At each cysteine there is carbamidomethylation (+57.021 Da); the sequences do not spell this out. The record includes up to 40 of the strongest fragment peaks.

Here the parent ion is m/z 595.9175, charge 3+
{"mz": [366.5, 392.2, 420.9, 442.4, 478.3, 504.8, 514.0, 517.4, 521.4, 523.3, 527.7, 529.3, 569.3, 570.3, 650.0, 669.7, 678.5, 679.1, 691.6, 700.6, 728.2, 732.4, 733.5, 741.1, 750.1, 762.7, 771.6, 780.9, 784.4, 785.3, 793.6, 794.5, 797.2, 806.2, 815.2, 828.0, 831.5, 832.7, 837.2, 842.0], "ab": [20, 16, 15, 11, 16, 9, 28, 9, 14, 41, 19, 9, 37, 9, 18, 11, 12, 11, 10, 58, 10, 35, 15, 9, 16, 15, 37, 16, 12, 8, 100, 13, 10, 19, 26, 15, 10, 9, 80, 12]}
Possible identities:
  LSSVTAADTAVYYCAR, carrying a calcium ion in place of two protons (+37.947 Da) at an undetermined site [0.90]
Ions assigned:
b8²⁺	392.2
b10²⁺	478.3
b11²⁺	527.7
y4	569.3
y4 13C	570.3
y11²⁺	650.0
y12²⁺	700.6
y5	732.4
y5 13C	733.5
y13²⁺	750.1
y14²⁺	793.6
y6	831.5
y15²⁺	837.2

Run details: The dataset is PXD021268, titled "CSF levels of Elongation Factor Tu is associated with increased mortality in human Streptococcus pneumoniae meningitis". The sample was obtained from Homo sapiens. Recorded for this sample: material: cerebrospinal fluid; clinical group: pneumococcal meningitis; time: hospital admission, before antibiotics. Peptides were generated by digestion with trypsin. Fragment spectra were generated by CID and measured on LTQ Orbitrap. Fragment masses are of low resolution, good to about 0.5 m/z.